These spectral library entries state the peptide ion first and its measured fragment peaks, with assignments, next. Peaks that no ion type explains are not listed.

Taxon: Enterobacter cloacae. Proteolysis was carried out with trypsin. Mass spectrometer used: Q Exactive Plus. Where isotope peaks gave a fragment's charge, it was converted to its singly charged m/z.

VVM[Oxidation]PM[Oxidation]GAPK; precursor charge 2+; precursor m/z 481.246
70.0659  17% imm P
72.0816  88% imm V
84.0815  34% imm K-NH3
101.1080  5% imm K
129.1027  34% y1-H2O+
130.0870  6% y1-NH3+
147.1133  16% y1+
171.1495  79% a2+
199.1446  46% b2+
226.1559  5% y2-H2O+
244.1662  16% y2+
346.1803  19% b3+
372.2261  6% y4+
373.1538  17% int. PM[Oxidation]GA
431.7138  5% y8++
552.3160  40% y6-CH4SO+
616.3137  100% y6+
699.3495  53% y7-CH4SO+
763.3486  55% y7+
Assignment confidence: 99%

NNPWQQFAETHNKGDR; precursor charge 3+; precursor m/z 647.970
159.0921  10% imm W
175.1197  29% y1+
201.0988  5% a2+
212.0675  22% b2-NH3+
212.1038  4% int. NP
229.0942  20% b2+
256.1461  20% int. PW-CO
284.1403  23% int. PW
309.1199  13% b3-NH3+
315.1468  4% int. WQ
326.1481  3% b3+
347.1699  10% y3+
412.1996  12% int. PWQ
589.3080  17% y5+
643.3007  21% y11-NH3++
706.8404  12% y12-H2O++
726.3734  16% y6+
800.3745  8% y13-NH3++
827.4158  29% y7+
848.4142  4% y14-H2O++
848.9027  8% y14-NH3++
956.4609  15% y8+
1027.4980  22% y9+
1174.5656  53% y10+
1302.6223  33% y11+
1413.6611  70% y12-NH3+
1430.6851  46% y12+
1616.7645  60% y13+
1713.8163  100% y14+
Assignment confidence: 99%

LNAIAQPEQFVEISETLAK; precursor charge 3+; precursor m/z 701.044
147.1134  10% y1+
157.1340  8% int. AI-CO
185.1291  13% int. AI
197.1292  9% int. TL-H2O
199.1084  11% int. PE-CO
200.1033  9% int. AQ
201.1241  14% y2-NH3+
215.1397  9% int. TL
218.1507  11% y2+
227.1033  19% int. PE
228.1350  33% b2+
229.1189  8% int. VE
299.1728  61% b3+
331.2365  7% y3+
355.1625  51% int. QPE
370.2096  17% int. NAIA
384.2652  7% a4+
412.2580  11% b4+
432.2836  16% y4+
483.2975  9% b5+
502.2325  16% int. PEQF
561.3286  14% y5+
594.3276  18% b6-NH3+
601.3016  7% int. PEQFV
611.3551  32% b6+
648.3585  61% y6+
730.3420  12% int. PEQFVE
737.3809  14% y13-NH3++
761.4432  53% y7+
872.4800  15% y8-H2O+
890.4869  100% y8+
965.5108  18% b9+
989.5556  44% y9+
1094.5597  9% b10-H2O+
1112.5782  9% b10+
1136.6248  35% y10+
1246.6740  9% y11-H2O+
1247.6552  8% y11-NH3+
1490.7723  25% y13+
Assignment confidence: 99%